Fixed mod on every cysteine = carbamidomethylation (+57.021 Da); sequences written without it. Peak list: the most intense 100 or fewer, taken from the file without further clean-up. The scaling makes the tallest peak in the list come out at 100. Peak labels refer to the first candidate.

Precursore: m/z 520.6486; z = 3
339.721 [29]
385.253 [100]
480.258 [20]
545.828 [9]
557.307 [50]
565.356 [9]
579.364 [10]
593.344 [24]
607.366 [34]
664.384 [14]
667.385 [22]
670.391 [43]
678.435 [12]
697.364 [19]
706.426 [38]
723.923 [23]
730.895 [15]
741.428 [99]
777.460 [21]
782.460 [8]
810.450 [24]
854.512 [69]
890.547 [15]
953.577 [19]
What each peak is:
* 385.253 = y3 +PLR
* 557.307 = y5 +GD
* 670.391 = y6 +L
* 741.428 = y7 +A
* 854.512 = y8 +I
* 953.577 = y9 +V
* 545.828 = y10²⁺ +H
* 667.385 = y12²⁺ +KD
* 723.923 = y13²⁺ +L
* 607.366 = b5
* 706.426 = b6 +V
* 890.547 = b8 +IA
* 579.364 = a5
* 678.435 = a6
* 480.258 = int(KDHV)
Candidates:
* ILKDHVIALGDPLR (99%)
Formula: C71H122N20O19; Bonds covered: 9 of 13; Measured neutral mass: 1558.924 Da

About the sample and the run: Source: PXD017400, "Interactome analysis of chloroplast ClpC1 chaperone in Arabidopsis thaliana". The sample was taken from Arabidopsis thaliana. Recorded for this sample: material: rosette leaf, StrepTactin affinity eluate. Enzymatic digestion was performed using trypsin. The spectra were recorded on Q Exactive.